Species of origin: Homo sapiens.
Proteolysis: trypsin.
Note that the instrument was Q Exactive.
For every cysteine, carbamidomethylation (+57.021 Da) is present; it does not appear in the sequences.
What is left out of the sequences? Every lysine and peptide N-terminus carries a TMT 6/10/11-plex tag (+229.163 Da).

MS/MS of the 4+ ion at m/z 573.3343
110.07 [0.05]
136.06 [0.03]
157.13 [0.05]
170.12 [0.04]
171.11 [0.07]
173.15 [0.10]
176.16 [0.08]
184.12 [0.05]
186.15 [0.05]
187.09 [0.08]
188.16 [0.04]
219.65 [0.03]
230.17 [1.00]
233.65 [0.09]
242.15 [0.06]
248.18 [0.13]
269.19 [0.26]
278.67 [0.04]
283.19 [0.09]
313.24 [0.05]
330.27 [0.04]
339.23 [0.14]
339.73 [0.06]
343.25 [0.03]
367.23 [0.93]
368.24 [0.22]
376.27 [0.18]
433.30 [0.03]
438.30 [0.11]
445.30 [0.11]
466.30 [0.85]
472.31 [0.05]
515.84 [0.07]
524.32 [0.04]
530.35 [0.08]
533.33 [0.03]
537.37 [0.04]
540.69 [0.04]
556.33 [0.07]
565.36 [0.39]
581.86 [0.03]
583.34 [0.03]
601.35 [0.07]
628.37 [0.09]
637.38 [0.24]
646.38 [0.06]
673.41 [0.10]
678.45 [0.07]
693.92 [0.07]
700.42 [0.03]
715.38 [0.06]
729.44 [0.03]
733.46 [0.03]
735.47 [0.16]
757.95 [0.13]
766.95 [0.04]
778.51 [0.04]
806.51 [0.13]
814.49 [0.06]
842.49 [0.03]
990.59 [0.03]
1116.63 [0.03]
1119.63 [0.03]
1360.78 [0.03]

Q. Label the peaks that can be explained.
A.
376.27 y1
367.23 b1
184.12 b1 2+
466.30 b2
233.65 b2 2+
565.36 b3
283.19 b3 2+
678.45 b4
339.73 b4 2+
735.47 b5
368.24 b5 2+
806.51 b6
445.30 y2-H3PO4
673.41 y4-H3PO4
515.84 y5-H3PO4 2+
637.38 y7-H3PO4 2+
693.92 y8-H3PO4 2+
729.44 y9-H3PO4 2+
757.95 y10-H3PO4 2+
814.49 y11-H3PO4 2+
339.23 a1
438.30 a2
537.37 a3
778.51 a6
171.11 int LG
242.15 int LGA
472.31 int NK
583.34 int ENK-H2O
601.35 int ENK
700.42 int ENKV
110.07 imm. H
230.17 intact tag

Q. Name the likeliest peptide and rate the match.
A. HVVLGAIENKVES[Phospho]K (confidence 99%)

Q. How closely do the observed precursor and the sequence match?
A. The calculated value is m/z 573.3339, and the resulting error is +0.6 ppm.

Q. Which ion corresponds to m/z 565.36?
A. The identity of the m/z 565.36 peak is b3: the first 3 residues (HVV), charge 1+.

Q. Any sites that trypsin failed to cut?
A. Yes, 1; the enzyme did not cut after K10.